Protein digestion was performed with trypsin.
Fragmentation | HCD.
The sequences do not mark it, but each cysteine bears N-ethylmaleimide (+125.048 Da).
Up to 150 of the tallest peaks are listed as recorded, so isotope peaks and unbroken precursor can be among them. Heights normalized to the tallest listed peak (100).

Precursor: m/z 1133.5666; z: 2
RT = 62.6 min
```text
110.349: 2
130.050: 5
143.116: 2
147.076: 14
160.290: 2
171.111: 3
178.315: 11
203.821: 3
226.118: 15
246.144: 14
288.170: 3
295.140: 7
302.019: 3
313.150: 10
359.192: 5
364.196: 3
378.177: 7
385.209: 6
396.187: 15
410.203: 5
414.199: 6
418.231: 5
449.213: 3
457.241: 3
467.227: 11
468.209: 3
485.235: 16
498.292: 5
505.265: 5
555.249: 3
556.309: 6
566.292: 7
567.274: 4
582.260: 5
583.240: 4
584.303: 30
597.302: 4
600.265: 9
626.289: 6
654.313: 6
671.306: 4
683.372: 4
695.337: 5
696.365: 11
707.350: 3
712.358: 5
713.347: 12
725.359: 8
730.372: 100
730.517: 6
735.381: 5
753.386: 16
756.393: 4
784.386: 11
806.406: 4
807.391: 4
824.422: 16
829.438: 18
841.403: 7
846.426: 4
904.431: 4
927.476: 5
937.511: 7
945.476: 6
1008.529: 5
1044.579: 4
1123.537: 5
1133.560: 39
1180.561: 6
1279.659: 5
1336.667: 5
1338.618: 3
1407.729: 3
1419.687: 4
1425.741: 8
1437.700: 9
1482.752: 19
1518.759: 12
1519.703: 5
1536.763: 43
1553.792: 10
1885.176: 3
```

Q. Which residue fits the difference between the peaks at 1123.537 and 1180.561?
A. A gap of 57.024 fits glycine (G), residue mass 57.021.

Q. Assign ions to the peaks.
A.
147.076  y1
246.144  y2
418.231  y4
505.265  y5
730.372  y7
829.438  y8
1425.741  y15
1482.752  y16
1553.792  y17
600.265  b6
713.347  b7
784.386  b8
841.403  b9
1123.537  b12
1180.561  b13
1338.618  b15
1437.700  b16
1536.763  b17
130.050  y1-NH3
712.358  y7-H2O
1407.729  y15-H2O
582.260  b6-H2O
583.240  b6-NH3
695.337  b7-H2O
1419.687  b16-H2O
1518.759  b17-H2O
756.393  a8
143.116  internal GL-CO
171.111  internal GL
226.118  internal PQ
295.140  internal PQS-H2O
313.150  internal PQS
359.192  internal STAV
414.199  internal PQST
485.235  internal PQSTA
584.303  internal PQSTAV

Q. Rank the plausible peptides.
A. GDEQGLIAGPGQGSAVVPQSTAVQ (almost certain, 99%)